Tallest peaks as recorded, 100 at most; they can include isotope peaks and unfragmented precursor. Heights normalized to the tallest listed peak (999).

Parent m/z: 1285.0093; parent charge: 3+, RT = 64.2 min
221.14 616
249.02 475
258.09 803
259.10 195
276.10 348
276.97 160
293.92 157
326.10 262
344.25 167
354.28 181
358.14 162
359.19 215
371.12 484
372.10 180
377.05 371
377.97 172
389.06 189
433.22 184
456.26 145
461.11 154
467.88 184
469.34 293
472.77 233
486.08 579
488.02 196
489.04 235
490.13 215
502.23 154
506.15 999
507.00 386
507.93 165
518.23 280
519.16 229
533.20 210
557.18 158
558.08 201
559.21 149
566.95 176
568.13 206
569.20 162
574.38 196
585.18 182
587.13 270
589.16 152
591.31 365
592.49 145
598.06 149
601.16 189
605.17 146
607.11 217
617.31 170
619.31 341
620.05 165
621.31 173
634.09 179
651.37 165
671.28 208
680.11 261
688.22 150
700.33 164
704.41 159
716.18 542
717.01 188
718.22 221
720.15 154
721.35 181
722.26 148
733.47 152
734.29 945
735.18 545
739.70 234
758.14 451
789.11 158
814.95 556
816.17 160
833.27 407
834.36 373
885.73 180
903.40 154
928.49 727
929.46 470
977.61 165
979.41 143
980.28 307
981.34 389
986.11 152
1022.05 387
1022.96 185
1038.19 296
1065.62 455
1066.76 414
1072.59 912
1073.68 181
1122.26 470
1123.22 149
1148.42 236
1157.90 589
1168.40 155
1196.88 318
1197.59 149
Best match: TFQELDVFGMSAITAVTAQNTLGVHGVHPLTVETLR, 99%
Modifications: none; Monoisotopic mass: 3851.9880 Da; Precursor mass error: +4.7 ppm; Matched intensity: 30%; Bond coverage: 15 of 35; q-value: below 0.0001; Neutral mass: 3852.006 Da; Residues whose order the peaks leave open: T1-F2, G9-M10, S11-T17, Q19-V27, P29-L30, E33-R36
Peak annotations:
- b4+, 506.15
- b6+, 734.29
- y8+, 928.49
- a2+, 221.14
- b6+ isotope, 735.18
- b2+, 249.02
- y8+ isotope, 929.46
- y9+, 1065.62
- b7+, 833.27
- y19++, 1022.05
- b4+ isotope, 507.00
- b3+, 377.05
- b5+, 619.31
- b8+, 980.28
- y4+, 518.23
- y6+, 718.22
- y5+, 617.31
- y6-H2O+, 700.33
- b10+, 1168.40
- y18++, 986.11

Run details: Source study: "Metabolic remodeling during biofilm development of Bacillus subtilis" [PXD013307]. Sample: Bacillus subtilis subsp. subtilis NCIB 3610 = ATCC 6051 = DSM 10. Conditions of this sample: strain: NCIB 3610; material: pellicle biofilm cells; time: 32 h. Peptides were generated by digestion with trypsin. Fragmentation was carried out by HCD. The fragment scans are low resolution (about ±0.5 m/z).